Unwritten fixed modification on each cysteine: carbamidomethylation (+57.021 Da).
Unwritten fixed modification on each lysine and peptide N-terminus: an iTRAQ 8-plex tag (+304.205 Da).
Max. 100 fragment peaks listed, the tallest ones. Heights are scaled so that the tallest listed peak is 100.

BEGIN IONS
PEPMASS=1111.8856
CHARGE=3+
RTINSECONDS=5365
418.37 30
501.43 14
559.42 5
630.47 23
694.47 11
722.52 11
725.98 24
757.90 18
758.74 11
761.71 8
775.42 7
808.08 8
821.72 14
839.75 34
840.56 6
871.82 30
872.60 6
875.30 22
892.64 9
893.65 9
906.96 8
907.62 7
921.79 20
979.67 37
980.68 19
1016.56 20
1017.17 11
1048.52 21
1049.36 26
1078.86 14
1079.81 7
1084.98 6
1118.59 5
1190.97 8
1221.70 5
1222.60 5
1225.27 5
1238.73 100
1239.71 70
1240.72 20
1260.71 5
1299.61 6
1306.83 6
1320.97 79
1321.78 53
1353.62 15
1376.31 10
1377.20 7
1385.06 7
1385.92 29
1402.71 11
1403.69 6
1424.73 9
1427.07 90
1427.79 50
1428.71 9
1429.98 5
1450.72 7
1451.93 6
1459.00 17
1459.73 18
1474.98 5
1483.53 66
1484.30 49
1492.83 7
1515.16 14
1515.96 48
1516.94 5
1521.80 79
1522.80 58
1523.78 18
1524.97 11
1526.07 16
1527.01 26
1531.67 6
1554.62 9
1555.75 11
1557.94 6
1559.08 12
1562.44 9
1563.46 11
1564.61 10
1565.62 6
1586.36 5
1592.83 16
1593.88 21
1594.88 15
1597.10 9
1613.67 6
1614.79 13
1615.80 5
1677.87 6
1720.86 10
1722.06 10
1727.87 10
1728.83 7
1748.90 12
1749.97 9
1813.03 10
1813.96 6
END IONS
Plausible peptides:
1) LM[+15.9949]EPYYFVEVQAPADCVSAVYTVLAR and a sodium ion in place of a proton (+21.982 Da), position not fixed by the fragments [fairly high]
2) LMEP[+15.9949]YYFVEVQAPADCVSAVYTVLAR, carrying a sodium ion in place of a proton (+21.982 Da) at an undetermined site [very low]
Protein: 116 kDa U5 small nuclear ribonucleoprotein component (Eftud2, F1LM66) | Position in protein: 824-849 | Precursor neutral mass: 3332.635 Da
Annotation, taking the likeliest candidate: 418.37 is b1, 559.42 is y5, 694.47 is b3, 722.52 is y6, 761.71 is y14++, 821.72 is y7, 892.64 is y8, 979.67 is y9, 980.68 is y9 13C, 1048.52 is b15++, 1078.86 is y10, 1079.81 is y10 13C, 1190.97 is y21++, 1238.73 is y11, 1239.71 is y11 13C, 1306.83 is b20++, 1320.97 is y23++, 1353.62 is y12, 1376.31 is y24-H2O++, 1424.73 is y13, 1429.98 is b22-H2O++, 1459.00 is y25++, 1521.80 is y14, 1522.80 is y14 13C, 1592.83 is y15, 1613.67 is b10, 1720.86 is y16, 1722.06 is y16 13C, 1813.03 is b12, 1813.96 is b12 13C

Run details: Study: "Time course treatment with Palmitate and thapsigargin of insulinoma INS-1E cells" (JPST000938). Sample origin: Rattus rattus. Recorded for this sample: material: INS-1E insulinoma cells; strain: INS-1E. The protease here was trypsin. MS instrument: LTQ Orbitrap Velos | fragmentation: CID. Fragment tolerance: 0.5 m/z.